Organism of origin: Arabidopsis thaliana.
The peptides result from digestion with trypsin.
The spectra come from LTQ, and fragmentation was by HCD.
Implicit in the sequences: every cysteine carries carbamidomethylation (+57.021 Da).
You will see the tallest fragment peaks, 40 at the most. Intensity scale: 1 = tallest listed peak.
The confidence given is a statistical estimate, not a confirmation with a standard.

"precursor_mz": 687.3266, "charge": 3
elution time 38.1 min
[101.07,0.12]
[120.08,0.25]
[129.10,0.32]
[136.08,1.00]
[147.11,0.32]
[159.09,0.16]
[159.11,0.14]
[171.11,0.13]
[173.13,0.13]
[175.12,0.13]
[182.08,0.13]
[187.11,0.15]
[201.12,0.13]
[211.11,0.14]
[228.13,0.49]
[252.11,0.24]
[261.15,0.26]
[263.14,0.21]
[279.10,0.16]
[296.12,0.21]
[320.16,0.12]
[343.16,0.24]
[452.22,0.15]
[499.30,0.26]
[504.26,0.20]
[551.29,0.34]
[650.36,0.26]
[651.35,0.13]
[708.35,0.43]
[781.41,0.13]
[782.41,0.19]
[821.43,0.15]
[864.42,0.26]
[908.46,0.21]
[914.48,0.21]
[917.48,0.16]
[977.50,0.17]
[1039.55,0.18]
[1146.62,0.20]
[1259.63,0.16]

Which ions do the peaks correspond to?
708.35 y6 | 551.29 b5 | 147.11 y1 | 129.10 y1-H2O | 650.36 b6 | 261.15 y2 | 120.08 immonium F | 252.11 b2 | 908.46 y8 | 504.26 y4 | 159.09 immonium W | 821.43 y7 | 452.22 b4 | 101.07 immonium Q

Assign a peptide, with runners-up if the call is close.
#1 NHTVVVSDDGQSLGFGWNK: fairly confident, 90%

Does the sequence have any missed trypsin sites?
Missed sites: 0.